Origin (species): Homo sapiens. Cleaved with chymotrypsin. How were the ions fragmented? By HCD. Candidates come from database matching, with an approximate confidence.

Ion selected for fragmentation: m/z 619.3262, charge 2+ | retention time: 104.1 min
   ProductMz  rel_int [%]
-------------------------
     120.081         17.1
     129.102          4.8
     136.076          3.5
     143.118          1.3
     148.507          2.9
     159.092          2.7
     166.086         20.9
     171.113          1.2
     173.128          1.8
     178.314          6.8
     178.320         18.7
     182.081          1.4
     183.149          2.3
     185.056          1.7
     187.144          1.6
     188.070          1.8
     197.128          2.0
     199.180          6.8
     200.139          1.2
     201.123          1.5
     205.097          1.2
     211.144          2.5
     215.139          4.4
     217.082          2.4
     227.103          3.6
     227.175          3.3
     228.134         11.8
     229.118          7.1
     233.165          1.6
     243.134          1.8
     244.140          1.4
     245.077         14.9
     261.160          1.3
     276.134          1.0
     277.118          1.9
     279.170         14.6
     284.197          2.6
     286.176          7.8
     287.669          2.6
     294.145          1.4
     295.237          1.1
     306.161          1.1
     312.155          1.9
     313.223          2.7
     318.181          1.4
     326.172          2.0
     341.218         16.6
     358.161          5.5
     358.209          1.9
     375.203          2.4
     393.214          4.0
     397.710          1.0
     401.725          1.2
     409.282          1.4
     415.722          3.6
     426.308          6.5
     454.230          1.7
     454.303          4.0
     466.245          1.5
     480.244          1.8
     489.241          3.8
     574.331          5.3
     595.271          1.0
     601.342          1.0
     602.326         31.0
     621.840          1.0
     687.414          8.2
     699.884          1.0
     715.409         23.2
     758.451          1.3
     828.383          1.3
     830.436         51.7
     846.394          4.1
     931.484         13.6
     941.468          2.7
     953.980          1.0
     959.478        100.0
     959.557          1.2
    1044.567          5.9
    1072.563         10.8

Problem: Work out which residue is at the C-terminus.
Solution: Phenylalanine (F).

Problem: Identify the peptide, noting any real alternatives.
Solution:
  SRASSIIDELF	99%

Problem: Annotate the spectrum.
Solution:
Imm-F 120.081
y(1)+ 166.086
int(SI-CO) 173.128
int(II-CO) 199.180
int(SI) 201.123
int(EL-CO) 215.139
int(DE-CO) 217.082
int(II) 227.175
int(ID) 229.118
int(EL) 243.134
b(2)+ 244.140
int(DE) 245.077
y(2)-H2O+ 261.160
y(2)+ 279.170
int(IDE) 358.161
b(7)++ 358.209
b(8)++ 415.722
b(9)++ 480.244
b(5)+ 489.241
a(6)+ 574.331
b(6)+ 602.326
a(7)+ 687.414
b(7)+ 715.409
b(8)+ 830.436
a(9)+ 931.484
b(9)-H2O+ 941.468
b(9)+ 959.478
a(10)+ 1044.567
b(10)+ 1072.563

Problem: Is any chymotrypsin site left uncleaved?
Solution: The sequence shows 1: after L10.